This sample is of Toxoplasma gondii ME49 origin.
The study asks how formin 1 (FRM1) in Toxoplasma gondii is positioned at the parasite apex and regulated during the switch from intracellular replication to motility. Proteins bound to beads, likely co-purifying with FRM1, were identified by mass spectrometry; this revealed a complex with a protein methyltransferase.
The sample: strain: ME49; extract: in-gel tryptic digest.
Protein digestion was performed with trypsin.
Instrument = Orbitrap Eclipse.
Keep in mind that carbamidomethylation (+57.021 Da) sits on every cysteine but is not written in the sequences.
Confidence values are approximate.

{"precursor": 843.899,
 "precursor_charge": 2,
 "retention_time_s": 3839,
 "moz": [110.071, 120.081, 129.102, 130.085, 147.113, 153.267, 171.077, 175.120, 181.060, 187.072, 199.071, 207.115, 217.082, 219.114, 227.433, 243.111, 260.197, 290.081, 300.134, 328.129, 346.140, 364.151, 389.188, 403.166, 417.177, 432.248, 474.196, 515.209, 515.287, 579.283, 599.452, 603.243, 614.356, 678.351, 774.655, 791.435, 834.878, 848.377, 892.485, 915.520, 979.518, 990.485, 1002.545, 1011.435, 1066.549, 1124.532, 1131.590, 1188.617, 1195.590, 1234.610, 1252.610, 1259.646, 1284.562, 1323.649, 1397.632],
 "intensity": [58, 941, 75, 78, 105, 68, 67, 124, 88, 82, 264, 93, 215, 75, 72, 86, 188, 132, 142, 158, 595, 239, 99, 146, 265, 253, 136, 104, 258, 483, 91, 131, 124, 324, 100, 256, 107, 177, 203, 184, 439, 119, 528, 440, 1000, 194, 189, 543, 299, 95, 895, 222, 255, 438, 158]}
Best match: ESFAGESSTLVM(+15.99)GDIK (0.99)
Modified residues: oxidation on M12
Matched intensity: 77%
Bonds covered: 13 of 15
Source protein: Formate-nitrite transporter 1 (TGME49_209800, A0A125YSC7)
Position in protein: 317-332
Taxon: Toxoplasma gondii
Precursor neutral mass: 1685.783 Da
Residues whose order the peaks leave open: E1-S2, G13-D14
Interpreted peaks:
  147.11 y1
  260.20 y2
  432.25 y4
  579.28 y5
  678.35 y6
  791.44 y7
  892.49 y8
  979.52 y9
  1066.55 y10
  1195.59 y11
  1252.61 y12
  1323.65 y13
  217.08 b2
  364.15 b3
  129.10 y1-18
  130.09 y1-17
  515.29 y5-64
  614.36 y6-64
  915.52 y9-64
  1002.55 y10-64
  1131.59 y11-64
  1188.62 y12-64
  1234.61 y12-18
  1259.65 y13-64
  199.07 b2-18
  346.14 b3-18
  417.18 b4-18
  474.20 b5-18
  603.24 b6-18
  187.07 internal GE
  219.11 internal FA
  120.08 immonium F